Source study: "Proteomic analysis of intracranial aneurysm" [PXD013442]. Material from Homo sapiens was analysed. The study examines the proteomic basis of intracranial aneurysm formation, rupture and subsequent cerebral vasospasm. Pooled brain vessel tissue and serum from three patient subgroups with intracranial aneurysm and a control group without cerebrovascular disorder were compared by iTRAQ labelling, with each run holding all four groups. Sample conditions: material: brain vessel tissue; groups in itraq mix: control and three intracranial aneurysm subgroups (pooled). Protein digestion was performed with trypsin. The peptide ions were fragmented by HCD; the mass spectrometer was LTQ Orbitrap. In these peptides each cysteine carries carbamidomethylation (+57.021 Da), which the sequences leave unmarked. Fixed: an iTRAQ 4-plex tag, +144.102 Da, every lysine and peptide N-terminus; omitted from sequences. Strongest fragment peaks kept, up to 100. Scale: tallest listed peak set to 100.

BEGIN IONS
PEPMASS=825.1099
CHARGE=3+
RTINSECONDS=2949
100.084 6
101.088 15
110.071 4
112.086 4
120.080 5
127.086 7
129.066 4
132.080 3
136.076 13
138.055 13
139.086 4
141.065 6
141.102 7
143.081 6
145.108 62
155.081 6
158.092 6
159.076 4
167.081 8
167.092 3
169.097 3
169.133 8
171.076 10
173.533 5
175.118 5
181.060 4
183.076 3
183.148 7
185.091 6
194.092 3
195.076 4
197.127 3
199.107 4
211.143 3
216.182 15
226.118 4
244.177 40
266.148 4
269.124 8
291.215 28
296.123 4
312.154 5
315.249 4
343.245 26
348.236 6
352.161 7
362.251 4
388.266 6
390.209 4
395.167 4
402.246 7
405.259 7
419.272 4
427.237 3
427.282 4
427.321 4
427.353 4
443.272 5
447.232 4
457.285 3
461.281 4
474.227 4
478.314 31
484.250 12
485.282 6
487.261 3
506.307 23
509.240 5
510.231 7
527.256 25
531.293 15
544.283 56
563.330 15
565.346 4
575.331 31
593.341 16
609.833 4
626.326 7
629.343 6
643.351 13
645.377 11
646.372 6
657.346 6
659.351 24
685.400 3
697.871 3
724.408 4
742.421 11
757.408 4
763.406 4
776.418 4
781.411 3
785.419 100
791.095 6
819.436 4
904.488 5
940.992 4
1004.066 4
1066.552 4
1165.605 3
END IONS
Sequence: VVYSPVDGTRPSESIVVPGNTR
Posterior probability: 99%
Other contenders: none found
Mods: only the fixed ones
Molecular formula: C105[13C]3H177N30[15N]O35
Calculated mass: 2472.3094 Da
Precursor error: -0.6 ppm
Share of listed intensity explained: 61%
Bond coverage: 12 of 21
Source protein: Collagen alpha-1(XII) chain (COL12A1, Q99715)
Precursor neutral mass: 2472.308 Da
What each peak is: 112.086: immonium R-NH3; 127.086: internal PG-CO; 136.076: immonium Y; 141.065: internal GT-H2O; 145.108: cleaved tag; 155.081: internal PG; 158.092: y1-NH3+; 159.076: internal GT; 167.081: internal SP-H2O; 169.133: internal PV-CO; 175.118: y1+; 185.091: internal SP; 197.127: internal PV; 216.182: a1+; 244.177: b1+; 269.124: internal PGN; 312.154: internal PVD; 315.249: a2+; 343.245: b2+; 390.209: y3+; 447.232: y4+; 478.314: a3+; 506.307: b3+; 527.256: y5-NH3+; 544.283: y5+; 565.346: a4+; 575.331: b4-H2O+; 593.341: b4+; 609.833: b10++; 626.326: y6-NH3+; 643.351: y6+; 697.871: y13-NH3++; 724.408: y7-H2O+; 742.421: y7+; 776.418: y15-H2O++; 785.419: y15++; 819.436: p-NH3+++; 904.488: b7+; 940.992: y18++